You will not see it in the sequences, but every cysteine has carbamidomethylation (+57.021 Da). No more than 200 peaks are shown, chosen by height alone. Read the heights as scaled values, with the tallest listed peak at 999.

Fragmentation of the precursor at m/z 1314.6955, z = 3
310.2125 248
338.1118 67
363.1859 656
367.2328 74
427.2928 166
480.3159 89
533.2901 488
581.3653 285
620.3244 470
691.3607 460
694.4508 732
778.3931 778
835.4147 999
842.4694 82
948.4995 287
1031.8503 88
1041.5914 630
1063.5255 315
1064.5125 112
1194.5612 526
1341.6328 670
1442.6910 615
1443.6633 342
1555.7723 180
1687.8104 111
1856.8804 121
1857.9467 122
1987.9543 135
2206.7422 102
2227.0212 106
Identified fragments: y3 +DTK = 363.19 | y5 +GI = 533.29 | y6 +S = 620.32 | y7 +A = 691.36 | y8 +S = 778.39 | y9 +G = 835.41 | y10 +L = 948.50 | y11 +D = 1063.53 | y12 +M = 1194.56 | y13 +F = 1341.63 | y14 +T = 1442.69 | y15 +L = 1555.77 | y19 = 1987.95 | b4 = 427.29 | b11 = 1041.59 | b3-H2O = 310.21 | b5-H2O = 480.32 | b6-H2O = 581.37 | b7-H2O = 694.45
Likeliest peptide: LTLVATIGSNAPYIGLLGTVMGIMLTFMDLGSASGIDTK [90%]
PTMs: none
Calculated monoisotopic mass: 3941.0604 Da
Error: +1.1 ppm
Explained intensity: 87%
Bond coverage: 15 of 38
Protein match: Putative biopolymer transport protein ExbB-like 2 (HP_1445, O25986)
Order taken from the database: L1-V4, A5-A11, P12-V20, M21-M24, G35-I36, D37-K39

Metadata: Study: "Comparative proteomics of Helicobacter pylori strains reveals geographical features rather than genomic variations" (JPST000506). Recorded for this sample: organism: Helicobacter pylori. The digestion used trypsin.